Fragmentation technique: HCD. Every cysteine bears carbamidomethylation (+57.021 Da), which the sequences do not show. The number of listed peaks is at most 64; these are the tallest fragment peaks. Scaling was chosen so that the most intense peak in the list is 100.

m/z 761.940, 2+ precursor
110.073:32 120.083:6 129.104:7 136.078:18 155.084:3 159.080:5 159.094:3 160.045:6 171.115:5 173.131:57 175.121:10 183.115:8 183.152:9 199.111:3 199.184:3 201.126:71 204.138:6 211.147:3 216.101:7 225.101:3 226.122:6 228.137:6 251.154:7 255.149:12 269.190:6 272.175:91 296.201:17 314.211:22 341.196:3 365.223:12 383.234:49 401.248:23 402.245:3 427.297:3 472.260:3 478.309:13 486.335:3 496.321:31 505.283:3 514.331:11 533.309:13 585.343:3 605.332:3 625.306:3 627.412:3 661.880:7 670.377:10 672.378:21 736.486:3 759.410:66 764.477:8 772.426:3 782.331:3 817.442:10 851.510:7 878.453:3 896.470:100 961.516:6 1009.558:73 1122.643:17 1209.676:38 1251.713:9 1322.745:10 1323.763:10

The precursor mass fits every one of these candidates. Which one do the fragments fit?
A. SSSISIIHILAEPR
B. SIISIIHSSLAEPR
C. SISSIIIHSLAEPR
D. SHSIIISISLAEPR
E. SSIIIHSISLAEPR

Which one? B, SIISIIHSSLAEPR.

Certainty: 99%
Matched peaks:
- 110.073: immonium H
- 173.131: a2
- 175.121: y1
- 183.115: b2-H2O
- 201.126: b2
- 225.101: int HS
- 251.154: int IH
- 255.149: y2-NH3
- 272.175: y2
- 296.201: b3-H2O
- 314.211: b3
- 383.234: b4-H2O
- 401.248: b4
- 427.297: int IISI
- 472.260: y4
- 486.335: a5
- 496.321: b5-H2O
- 505.283: y9++
- 514.331: b5
- 585.343: y5
- 627.412: b6
- 661.880: y12++
- 672.378: y6
- 736.486: a7
- 759.410: y7
- 764.477: b7
- 851.510: b8
- 878.453: y8-H2O
- 896.470: y8
- 1009.558: y9
- 1122.643: y10
- 1209.676: y11
- 1251.713: b12